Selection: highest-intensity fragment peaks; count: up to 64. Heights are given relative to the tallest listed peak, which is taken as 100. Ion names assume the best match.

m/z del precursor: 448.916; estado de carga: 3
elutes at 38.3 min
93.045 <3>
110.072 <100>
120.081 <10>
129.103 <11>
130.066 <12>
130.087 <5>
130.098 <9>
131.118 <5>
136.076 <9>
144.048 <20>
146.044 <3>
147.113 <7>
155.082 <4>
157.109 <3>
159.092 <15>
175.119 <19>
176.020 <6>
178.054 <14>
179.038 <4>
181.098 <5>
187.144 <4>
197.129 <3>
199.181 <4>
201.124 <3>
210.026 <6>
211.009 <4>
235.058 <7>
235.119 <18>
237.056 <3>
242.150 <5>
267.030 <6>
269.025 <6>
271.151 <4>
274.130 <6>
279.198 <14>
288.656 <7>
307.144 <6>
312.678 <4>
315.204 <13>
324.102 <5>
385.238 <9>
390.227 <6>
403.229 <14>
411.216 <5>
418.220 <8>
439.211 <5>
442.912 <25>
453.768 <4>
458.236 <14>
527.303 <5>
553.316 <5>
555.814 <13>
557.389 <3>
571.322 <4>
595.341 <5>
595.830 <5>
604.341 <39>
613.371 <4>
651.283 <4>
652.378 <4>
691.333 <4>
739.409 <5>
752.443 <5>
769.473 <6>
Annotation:
* 110.072 = immonium H
* 120.081 = immonium F
* 155.082 = internal-PG
* 157.109 = y1-18
* 175.119 = y1
* 235.119 = b2
* 274.130 = b3-18
* 279.198 = y4(2+)
* 385.238 = y6(2+)
* 403.229 = y10(3+)
* 411.216 = a4
* 439.211 = b4
* 442.912 = precursor-18(3+)
* 453.768 = y7(2+)
* 527.303 = y8(2+)
* 555.814 = y9(2+)
* 557.389 = y4
* 595.341 = y10-18(2+)
* 595.830 = y10-17(2+)
* 604.341 = y10(2+)
* 752.443 = y6-17
* 769.473 = y6
Best match: HPGFHPDLLRR
Confidence in the match: 99%
Chemical formula: C61H93N21O14
Calculated monoisotopic mass: 1343.7211 Da
Share of listed intensity explained: 54%
Backbone bonds with an ion: 7 of 10
Precursor neutral mass: 1343.726 Da

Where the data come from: Biological source: Homo sapiens. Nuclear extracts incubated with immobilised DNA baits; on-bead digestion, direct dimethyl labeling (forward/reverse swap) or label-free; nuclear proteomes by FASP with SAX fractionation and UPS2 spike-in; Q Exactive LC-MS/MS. Proteins were cut into peptides with trypsin. The method of fragmentation was HCD.